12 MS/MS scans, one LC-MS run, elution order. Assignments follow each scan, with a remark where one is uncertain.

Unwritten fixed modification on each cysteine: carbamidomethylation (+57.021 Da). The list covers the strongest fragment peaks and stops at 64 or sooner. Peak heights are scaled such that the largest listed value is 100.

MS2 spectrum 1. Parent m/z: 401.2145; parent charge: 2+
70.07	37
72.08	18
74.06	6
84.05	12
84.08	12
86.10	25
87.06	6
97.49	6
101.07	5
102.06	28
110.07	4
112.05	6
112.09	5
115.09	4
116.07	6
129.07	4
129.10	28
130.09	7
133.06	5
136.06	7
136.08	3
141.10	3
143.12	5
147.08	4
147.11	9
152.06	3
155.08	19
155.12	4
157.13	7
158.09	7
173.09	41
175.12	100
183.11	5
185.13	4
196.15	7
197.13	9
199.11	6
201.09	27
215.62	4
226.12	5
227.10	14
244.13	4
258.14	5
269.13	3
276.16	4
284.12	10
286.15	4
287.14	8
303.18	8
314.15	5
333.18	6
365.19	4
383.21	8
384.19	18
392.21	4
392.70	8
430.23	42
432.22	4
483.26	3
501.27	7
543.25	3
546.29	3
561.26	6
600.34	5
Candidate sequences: {"AEVAPGEK as its M+1 isotope": "99%"}
Fragment assignments: 147.11 y1, 276.16 y2, 333.18 y3, 430.23 y4, 215.62 y4 2+, 501.27 y5, 600.34 y6, 365.19 y7 2+, 201.09 b2, 129.10 y1-H2O, 130.09 y1-NH3, 258.14 y2-H2O, 483.26 y5-H2O, 173.09 a2, 226.12 internal APG, 284.12 internal PGE, 70.07 Imm-P, 72.08 Imm-V, 84.05 Imm-E-H2O, 84.08 Imm-K-NH3, 102.06 Imm-E

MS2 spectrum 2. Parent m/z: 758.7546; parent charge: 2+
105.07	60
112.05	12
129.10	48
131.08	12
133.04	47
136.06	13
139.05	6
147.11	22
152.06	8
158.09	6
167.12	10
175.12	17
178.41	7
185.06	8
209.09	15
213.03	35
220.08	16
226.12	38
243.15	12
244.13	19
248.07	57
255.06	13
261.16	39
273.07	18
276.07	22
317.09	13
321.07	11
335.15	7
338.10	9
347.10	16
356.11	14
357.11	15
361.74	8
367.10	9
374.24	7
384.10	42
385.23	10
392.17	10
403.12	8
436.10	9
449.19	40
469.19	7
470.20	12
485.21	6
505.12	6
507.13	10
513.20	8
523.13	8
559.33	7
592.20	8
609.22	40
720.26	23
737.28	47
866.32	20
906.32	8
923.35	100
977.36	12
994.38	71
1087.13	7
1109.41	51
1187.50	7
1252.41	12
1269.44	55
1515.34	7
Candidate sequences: {"SCCDAGEQCGGCR": "99%"}
Fragment assignments: 175.12 y1, 335.15 y2, 392.17 y3, 449.19 y4, 609.22 y5, 737.28 y6, 866.32 y7, 923.35 y8, 994.38 y9, 1109.41 y10, 1269.44 y11, 248.07 b2, 523.13 b4, 158.09 y1-NH3, 592.20 y5-NH3, 720.26 y6-NH3, 906.32 y8-NH3, 977.36 y9-NH3, 1252.41 y11-NH3, 505.12 b4-H2O, 220.08 a2, 276.07 internal CD, 321.07 internal CC, 347.10 internal CDA, 436.10 internal CCD, 507.13 internal CCDA, 133.04 Imm-C(cam)

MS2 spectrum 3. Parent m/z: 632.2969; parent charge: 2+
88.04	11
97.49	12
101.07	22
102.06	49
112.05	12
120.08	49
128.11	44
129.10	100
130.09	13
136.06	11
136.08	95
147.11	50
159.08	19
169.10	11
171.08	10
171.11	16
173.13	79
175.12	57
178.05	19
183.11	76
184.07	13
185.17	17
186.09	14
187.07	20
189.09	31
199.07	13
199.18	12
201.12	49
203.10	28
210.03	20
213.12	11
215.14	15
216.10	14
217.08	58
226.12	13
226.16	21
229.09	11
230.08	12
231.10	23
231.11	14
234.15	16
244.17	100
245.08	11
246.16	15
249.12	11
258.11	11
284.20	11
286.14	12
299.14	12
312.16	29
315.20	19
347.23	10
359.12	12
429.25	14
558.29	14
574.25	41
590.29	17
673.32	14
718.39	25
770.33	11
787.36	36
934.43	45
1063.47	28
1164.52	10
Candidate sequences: {"VTEFNDENAPK": "99%"}
Fragment assignments: 147.11 y1, 244.17 y2, 315.20 y3, 429.25 y4, 558.29 y5, 673.32 y6, 787.36 y7, 934.43 y8, 1063.47 y9, 1164.52 y10, 201.12 b2, 129.10 y1-H2O, 130.09 y1-NH3, 226.16 y2-H2O, 770.33 y7-NH3, 183.11 b2-H2O, 312.16 b3-H2O, 574.25 b5-NH3, 173.13 a2, 169.10 internal AP, 186.09 internal NA, 203.10 internal TE-CO, 217.08 internal DE-CO, 230.08 internal ND, 231.10 internal TE, 245.08 internal DE, 359.12 internal NDE, 88.04 Imm-D, 102.06 Imm-E, 120.08 Imm-F

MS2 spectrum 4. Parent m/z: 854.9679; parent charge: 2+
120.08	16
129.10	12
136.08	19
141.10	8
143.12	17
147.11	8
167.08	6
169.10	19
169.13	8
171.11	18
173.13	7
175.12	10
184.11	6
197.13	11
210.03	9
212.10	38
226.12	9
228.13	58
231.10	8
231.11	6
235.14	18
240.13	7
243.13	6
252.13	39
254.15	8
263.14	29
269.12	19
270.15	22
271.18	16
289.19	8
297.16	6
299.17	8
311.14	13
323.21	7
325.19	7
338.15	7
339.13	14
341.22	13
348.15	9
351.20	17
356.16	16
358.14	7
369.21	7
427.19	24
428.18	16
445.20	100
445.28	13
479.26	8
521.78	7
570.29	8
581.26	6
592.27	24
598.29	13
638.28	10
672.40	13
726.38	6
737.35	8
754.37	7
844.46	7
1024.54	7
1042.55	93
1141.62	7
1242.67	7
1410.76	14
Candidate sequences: {"AVGAPATVPTGDNIGVAAK": "99%"}
Fragment assignments: 147.11 y1, 289.19 y3, 445.28 y5, 672.40 y7, 844.46 y9, 1042.55 y11, 521.78 y11 2+, 1141.62 y12, 1242.67 y13, 1410.76 y15, 171.11 b2, 228.13 b3, 299.17 b4, 129.10 y1-H2O, 271.18 y3-H2O, 1024.54 y11-H2O, 143.12 a2, 226.12 internal GAP, 240.13 internal APA, 252.13 internal PAT-H2O, 270.15 internal PAT, 297.16 internal GAPA, 325.19 internal VGAP, 341.22 internal IGVA, 369.21 internal PATV, 598.29 internal PTGDNI

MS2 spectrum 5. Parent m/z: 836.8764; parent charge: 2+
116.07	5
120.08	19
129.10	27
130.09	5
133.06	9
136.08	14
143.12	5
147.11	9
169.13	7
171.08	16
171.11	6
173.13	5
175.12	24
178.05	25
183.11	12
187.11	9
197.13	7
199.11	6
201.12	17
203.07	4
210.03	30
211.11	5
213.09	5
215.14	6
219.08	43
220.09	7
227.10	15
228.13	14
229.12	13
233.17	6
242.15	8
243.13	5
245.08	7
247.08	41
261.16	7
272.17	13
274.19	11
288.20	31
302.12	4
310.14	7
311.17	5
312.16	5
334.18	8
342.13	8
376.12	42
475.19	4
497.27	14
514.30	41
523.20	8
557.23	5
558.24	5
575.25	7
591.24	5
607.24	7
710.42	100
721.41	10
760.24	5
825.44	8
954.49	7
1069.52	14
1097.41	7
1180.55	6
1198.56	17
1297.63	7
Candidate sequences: {"DMEVEDEDPVPEIR": "99%"}
Fragment assignments: 175.12 y1, 288.20 y2, 514.30 y4, 710.42 y6, 825.44 y7, 954.49 y8, 1069.52 y9, 1198.56 y10, 1297.63 y11, 247.08 b2, 376.12 b3, 475.19 b4, 497.27 y4-NH3, 1180.55 y10-H2O, 219.08 a2, 169.13 internal PV-CO, 197.13 internal PV, 199.11 internal PE-CO, 201.12 internal EV-CO, 211.11 internal EV-H2O, 213.09 internal DP, 215.14 internal EI-CO, 227.10 internal PE, 229.12 internal EV, 243.13 internal EI, 245.08 internal ED, 312.16 internal DPV, 342.13 internal EDP

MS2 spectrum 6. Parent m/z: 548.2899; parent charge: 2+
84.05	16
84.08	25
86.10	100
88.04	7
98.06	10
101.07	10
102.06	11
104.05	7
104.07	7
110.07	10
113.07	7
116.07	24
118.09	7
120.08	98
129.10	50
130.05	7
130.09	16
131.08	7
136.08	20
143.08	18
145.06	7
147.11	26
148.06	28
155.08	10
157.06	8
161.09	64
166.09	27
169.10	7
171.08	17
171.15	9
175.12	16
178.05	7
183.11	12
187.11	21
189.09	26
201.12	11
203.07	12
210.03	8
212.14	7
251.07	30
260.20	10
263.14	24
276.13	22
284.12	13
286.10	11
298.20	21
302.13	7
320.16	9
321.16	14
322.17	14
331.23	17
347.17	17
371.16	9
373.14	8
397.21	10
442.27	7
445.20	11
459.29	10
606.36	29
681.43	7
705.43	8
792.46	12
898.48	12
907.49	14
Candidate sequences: {"TSDSVFQALK": "99%"}
Fragment assignments: 147.11 y1, 260.20 y2, 331.23 y3, 459.29 y4, 606.36 y5, 705.43 y6, 792.46 y7, 907.49 y8, 189.09 b2, 129.10 y1-H2O, 130.09 y1-NH3, 442.27 y4-NH3, 171.08 b2-H2O, 286.10 b3-H2O, 373.14 b4-H2O, 161.09 a2, 169.10 internal SV-H2O, 187.11 internal SV, 203.07 internal SD, 276.13 internal FQ, 284.12 internal DSV-H2O, 302.13 internal DSV, 347.17 internal FQA, 84.05 Imm-Q-NH3, 84.08 Imm-K-NH3, 86.10 Imm-L/I, 88.04 Imm-D, 101.07 Imm-Q, 120.08 Imm-F

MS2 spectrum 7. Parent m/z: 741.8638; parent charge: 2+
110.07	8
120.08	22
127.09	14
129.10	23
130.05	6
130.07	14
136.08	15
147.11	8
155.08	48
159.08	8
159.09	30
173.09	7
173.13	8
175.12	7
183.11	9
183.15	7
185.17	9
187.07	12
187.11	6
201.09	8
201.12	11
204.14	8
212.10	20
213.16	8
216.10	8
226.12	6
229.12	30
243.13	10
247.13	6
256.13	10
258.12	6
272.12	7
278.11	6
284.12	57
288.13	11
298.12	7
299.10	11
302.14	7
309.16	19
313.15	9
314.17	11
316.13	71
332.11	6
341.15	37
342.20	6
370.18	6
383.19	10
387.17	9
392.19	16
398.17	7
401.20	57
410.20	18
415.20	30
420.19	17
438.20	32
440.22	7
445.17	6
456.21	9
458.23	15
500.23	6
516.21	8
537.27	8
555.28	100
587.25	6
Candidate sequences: {"WEVIEAAEPGPGEV": "90%"}
Fragment assignments: 247.13 y2, 401.20 y4, 458.23 y5, 555.28 y6, 316.13 b2, 415.20 b3, 229.12 y2-H2O, 383.19 y4-H2O, 440.22 y5-H2O, 537.27 y6-H2O, 298.12 b2-H2O, 288.13 a2, 212.10 internal GPG, 272.12 internal EAA, 284.12 internal EPG, 309.16 internal PGPG, 314.17 internal IEA, 341.15 internal GPGE, 342.20 internal EVI, 438.20 internal PGPGE, 159.09 Imm-W

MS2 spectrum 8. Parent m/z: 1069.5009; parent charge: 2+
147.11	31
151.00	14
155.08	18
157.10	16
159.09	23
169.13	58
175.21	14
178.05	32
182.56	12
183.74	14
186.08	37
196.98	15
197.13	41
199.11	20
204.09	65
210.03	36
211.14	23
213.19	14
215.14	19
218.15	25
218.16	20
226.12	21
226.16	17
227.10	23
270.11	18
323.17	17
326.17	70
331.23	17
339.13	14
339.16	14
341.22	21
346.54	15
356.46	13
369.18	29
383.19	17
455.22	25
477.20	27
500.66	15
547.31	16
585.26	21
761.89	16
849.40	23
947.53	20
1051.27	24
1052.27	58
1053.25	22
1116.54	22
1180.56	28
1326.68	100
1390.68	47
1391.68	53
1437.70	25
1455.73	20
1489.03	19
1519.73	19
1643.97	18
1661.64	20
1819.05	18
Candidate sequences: {"YSDGPVEPLDEEM(+15.99)LSELAK": "90%"}
Fragment assignments: 147.11 y1, 218.15 y2, 331.23 y3, 547.31 y5, 1180.56 y10, 1390.68 y12, 1519.73 y13, 1326.68 y12-CH4SO, 1455.73 y13-CH4SO, 1391.68 y12 iso1

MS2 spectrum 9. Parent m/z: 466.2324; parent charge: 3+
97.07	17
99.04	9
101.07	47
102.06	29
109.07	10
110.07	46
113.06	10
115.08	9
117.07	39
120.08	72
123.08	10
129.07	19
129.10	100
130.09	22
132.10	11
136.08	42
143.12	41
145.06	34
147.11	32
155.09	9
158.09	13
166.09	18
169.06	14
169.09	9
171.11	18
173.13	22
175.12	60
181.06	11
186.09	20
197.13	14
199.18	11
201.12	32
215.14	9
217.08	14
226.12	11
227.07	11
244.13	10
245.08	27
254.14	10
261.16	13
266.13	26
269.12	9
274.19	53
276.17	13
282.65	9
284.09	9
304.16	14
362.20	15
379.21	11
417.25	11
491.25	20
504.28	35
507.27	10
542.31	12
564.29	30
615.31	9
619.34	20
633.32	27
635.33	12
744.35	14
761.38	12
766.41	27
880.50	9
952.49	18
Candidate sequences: {"SGQDEIFKETNK as its M+1 isotope": "70%", "SGQEDIFKETNK as its M+1 isotope": "25%"}
The evidence is split between these peptides.
Fragment assignments, assuming the first: 147.11 y1, 261.16 y2, 362.20 y3, 491.25 y4, 619.34 y5, 766.41 y6, 145.06 b2, 129.10 y1-H2O, 130.09 y1-NH3, 244.13 y2-NH3, 117.07 a2, 101.07 Imm-Q, 102.06 Imm-E, 120.08 Imm-F

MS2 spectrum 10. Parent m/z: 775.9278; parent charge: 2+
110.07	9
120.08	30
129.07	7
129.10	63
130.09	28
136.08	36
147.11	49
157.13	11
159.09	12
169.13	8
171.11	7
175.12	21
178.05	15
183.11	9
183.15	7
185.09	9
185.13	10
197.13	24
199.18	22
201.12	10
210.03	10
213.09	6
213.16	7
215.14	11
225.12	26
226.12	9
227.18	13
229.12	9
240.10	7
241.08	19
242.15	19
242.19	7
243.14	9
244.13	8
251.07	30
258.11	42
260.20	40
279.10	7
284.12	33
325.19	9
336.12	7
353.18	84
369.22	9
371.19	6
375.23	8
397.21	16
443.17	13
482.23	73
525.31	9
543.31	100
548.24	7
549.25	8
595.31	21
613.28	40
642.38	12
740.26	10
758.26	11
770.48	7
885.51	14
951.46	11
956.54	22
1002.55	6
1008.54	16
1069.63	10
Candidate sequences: {"QLQ(-17.03)ELADKVPADLK": "70%"}
Fragment assignments: 147.11 y1, 260.20 y2, 375.23 y3, 543.31 y5, 642.38 y6, 770.48 y7, 885.51 y8, 956.54 y9, 1069.63 y10, 242.15 b2, 353.18 b3, 482.23 b4, 595.31 b5, 1008.54 b9, 129.10 y1-H2O, 130.09 y1-NH3, 242.19 y2-H2O, 525.31 y5-H2O, 225.12 b2-NH3, 325.19 a3, 157.13 internal LA-CO, 169.13 internal VP-CO, 185.13 internal LA, 197.13 internal VP, 201.12 internal DL-CO, 213.09 internal Q(-17.03)E-CO, 215.14 internal EL-CO, 229.12 internal DL, 241.08 internal Q(-17.03)E, 243.14 internal EL, 244.13 internal DK, 284.12 internal PAD, 397.21 internal PADL

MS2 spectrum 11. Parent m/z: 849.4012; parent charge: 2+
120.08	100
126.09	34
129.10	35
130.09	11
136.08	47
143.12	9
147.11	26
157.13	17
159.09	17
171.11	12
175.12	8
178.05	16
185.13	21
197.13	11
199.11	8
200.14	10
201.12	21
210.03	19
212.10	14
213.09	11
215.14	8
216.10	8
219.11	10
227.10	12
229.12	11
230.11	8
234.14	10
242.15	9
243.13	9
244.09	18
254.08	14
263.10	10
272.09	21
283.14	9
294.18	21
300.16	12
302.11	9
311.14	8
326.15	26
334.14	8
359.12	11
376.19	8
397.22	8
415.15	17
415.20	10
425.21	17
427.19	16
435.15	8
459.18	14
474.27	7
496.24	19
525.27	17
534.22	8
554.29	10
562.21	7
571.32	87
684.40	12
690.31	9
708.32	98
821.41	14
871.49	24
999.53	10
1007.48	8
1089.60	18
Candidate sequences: {"LAFDQDWIPDSDFK as its M+1 isotope": "99%"}
Fragment assignments: 147.11 y1, 294.18 y2, 496.24 y4, 708.32 y6, 821.41 y7, 1007.48 y8, 185.13 b2, 690.31 b6, 129.10 y1-H2O, 130.09 y1-NH3, 157.13 a2, 334.14 internal AFD, 359.12 internal DQD, 415.15 internal PDSD, 415.20 internal DWI, 562.21 internal PDSDF, 120.08 Imm-F, 159.09 Imm-W

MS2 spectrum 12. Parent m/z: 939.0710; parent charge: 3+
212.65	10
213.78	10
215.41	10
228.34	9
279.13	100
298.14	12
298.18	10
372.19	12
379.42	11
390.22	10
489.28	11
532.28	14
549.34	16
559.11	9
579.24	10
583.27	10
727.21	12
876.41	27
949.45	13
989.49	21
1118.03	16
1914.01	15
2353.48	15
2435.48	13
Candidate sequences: {"TPVFSTQDIVSCSEYSQGCEGGFPY": "60%"}
Fragment assignments: 279.13 y2, 298.18 b3, 532.28 b5, 876.41 b8, 989.49 b9

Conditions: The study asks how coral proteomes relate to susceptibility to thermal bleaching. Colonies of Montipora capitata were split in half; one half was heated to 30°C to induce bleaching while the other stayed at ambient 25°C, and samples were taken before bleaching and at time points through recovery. Experimental condition: organism: Montipora capitata; material: coral tissue and skeletal matrix. Protease used: trypsin. The peptide ions were fragmented by HCD; the mass spectrometer was Q Exactive.